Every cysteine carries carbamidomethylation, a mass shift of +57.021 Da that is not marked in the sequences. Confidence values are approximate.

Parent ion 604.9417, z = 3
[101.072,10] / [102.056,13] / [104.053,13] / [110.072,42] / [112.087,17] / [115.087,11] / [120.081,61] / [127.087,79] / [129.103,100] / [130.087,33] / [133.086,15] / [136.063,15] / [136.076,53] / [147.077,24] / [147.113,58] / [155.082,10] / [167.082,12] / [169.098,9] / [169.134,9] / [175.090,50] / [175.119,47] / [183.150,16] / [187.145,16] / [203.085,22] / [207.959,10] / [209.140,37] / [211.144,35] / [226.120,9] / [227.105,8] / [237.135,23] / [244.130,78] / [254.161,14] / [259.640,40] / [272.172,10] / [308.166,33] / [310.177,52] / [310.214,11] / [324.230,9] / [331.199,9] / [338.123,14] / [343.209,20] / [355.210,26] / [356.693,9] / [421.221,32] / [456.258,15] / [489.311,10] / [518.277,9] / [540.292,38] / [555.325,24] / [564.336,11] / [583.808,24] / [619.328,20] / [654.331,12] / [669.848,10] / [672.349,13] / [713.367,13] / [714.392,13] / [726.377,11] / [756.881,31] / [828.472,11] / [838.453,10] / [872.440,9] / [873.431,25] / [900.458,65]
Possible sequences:
1. AMSSTASPFGS[Phospho]PRPSPR | probable, 90%
2. AMSSTAS[Phospho]PFGSPRPSPR | unlikely, 5%
Modified residues: phosphorylation on S11
Share of listed intensity explained: 26%
Annotation (best match): 104.053 = imm. M | 112.087 = imm. R-17 | 120.081 = imm. F | 175.090 = a2 | 175.119 = y1 | 203.085 = b2 | 254.161 = y2-18 | 272.172 = y2 | 355.210 = y6^2 | 456.258 = y4 | 540.292 = y10-98^2 | 583.808 = y11-98^2 | 619.328 = y12-98^2 | 669.848 = y13-98^2 | 713.367 = y14-98^2 | 756.881 = y15-98^2

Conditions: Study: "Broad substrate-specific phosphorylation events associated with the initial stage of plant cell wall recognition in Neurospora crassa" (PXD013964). Sample origin: Neurospora crassa. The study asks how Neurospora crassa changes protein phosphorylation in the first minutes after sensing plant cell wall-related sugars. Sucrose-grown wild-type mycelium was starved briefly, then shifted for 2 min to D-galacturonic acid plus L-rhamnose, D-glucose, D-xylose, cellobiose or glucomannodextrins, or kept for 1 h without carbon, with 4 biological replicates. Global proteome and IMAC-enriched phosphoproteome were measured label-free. Experimental condition: strain: FGSC 2489; genotype: wild type; medium: Vogel's salts, pre-grown on 2% sucrose; treatment: no carbon; time: 1 hour; extract: IMAC phosphopeptide enrichment. Source instrument: Q Exactive.